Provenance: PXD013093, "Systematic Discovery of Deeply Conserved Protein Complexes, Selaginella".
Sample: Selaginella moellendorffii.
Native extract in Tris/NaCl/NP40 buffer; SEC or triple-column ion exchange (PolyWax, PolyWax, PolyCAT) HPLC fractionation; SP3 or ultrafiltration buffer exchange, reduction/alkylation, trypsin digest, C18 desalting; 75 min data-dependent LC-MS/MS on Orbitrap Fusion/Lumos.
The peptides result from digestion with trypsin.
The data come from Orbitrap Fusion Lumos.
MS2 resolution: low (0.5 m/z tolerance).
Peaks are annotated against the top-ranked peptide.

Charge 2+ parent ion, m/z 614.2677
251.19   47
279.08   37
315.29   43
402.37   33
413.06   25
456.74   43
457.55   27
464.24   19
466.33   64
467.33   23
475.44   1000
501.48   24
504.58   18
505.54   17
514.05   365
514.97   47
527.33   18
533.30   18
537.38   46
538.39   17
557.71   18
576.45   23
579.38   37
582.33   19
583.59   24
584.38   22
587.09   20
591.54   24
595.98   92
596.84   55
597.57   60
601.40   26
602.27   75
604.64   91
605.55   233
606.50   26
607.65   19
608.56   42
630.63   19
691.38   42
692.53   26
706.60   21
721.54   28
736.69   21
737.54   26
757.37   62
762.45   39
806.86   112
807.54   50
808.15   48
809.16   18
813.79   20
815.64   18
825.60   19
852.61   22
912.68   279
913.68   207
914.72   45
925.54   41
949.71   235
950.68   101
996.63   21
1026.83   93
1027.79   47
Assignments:
251.19,a2
279.08,b2
466.33,y4
467.33,y4 13C
475.44,y9++
537.38,y5
538.39,y5 13C
602.27,b5-H2O
605.55,precursor-H2O++
691.38,b6
737.54,y7
762.45,b7
852.61,y8
925.54,b8
949.71,y9
950.68,y9 13C
996.63,b9
Possible peptides:
1) DYPDEAAYAGR (confident)
PTMs: none
Error: +0.4 ppm
Backbone bonds with an ion: 7 of 10
Precursor neutral mass: 1226.521 Da
Order not fixed by the main ion series: D1-Y2, E5-A6, G10-R11